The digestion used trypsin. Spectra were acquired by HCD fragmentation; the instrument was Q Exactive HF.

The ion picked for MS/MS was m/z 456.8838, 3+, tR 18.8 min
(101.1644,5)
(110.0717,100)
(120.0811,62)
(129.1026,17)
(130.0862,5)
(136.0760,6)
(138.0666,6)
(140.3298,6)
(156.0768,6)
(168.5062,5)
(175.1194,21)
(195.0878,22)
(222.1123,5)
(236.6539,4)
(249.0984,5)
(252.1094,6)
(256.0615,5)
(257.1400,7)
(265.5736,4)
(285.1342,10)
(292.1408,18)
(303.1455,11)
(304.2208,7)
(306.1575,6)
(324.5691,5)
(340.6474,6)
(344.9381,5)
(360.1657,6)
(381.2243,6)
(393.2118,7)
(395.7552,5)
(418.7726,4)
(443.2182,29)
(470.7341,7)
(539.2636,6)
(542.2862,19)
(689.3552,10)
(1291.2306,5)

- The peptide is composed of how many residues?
  Peptide length = 12 residues.

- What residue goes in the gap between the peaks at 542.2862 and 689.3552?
  Gap of 147.0690 observed, consistent with residue mass 147.0684 for phenylalanine (F).

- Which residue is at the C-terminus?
  That is arginine (R).

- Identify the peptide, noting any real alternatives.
  SGFHGGHFVHMR
Conf.: 99%
Other possibilities: none

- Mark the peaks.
    175.1194 y1 +R
  306.1575 y2 +M
  443.2182 y3 +H
  222.1123 y3++
  542.2862 y4 +V
  689.3552 y5 +F
  470.7341 y8++ +GGH
  539.2636 y9++ +H
  340.6474 b7++
  195.0878 int. HG
  252.1094 int. HGG
  257.1400 int. FH-CO
  285.1342 int. FH
  110.0717 immonium H
  120.0811 immonium F

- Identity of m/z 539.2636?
  m/z 539.2636 is labelled y9++, which refers to the last 9 residues (HGGHFVHMR), charge 2+.

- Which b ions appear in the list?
  b7.

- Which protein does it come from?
  Heterogeneous nuclear ribonucleoprotein H3 (HNRNPH3, P31942), residues 189 to 200.